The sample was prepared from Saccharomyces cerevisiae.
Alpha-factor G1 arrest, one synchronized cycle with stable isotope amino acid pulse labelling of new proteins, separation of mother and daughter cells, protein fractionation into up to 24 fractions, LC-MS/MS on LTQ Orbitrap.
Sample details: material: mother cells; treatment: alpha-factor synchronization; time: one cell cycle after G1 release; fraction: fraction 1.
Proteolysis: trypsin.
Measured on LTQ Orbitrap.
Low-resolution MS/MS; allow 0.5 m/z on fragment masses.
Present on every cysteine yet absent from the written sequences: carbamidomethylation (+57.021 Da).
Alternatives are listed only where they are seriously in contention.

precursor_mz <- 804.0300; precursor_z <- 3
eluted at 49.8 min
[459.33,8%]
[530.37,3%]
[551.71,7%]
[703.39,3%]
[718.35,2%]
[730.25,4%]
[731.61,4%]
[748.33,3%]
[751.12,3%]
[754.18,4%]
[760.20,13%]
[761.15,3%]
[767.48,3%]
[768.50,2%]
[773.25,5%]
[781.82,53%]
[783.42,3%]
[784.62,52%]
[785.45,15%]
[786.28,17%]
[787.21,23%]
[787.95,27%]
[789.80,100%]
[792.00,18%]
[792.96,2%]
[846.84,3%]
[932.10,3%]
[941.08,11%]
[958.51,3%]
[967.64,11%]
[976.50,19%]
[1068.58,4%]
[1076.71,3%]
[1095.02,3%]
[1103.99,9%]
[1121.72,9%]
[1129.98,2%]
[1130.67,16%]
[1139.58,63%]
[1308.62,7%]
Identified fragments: 459.33 y5; 530.37 y6; 551.71 b10^2+; 703.39 b13^2+; 718.35 b6; 760.20 y8; 761.15 y8 isotope; 787.21 b7-H2O; 932.10 b18-H2O^2+; 941.08 b18^2+; 967.64 b19-H2O^2+; 976.50 b19^2+; 1068.58 b21^2+; 1095.02 b22-H2O^2+; 1103.99 b22^2+; 1130.67 b23-H2O^2+; 1139.58 b23^2+; 1308.62 y14
Candidates:
- EKETTESPAETTTGTSTEAPSAAN, probability 90%
Mods: none
Chemical formula: C96H156N26O46
Calculated mass: 2409.0667 Da
Bond coverage: 9 of 23
Protein: Multisite-specific tRNA:(cytosine-C(5))-methyltransferase (NCL1, P38205)
Taxon: Saccharomyces cerevisiae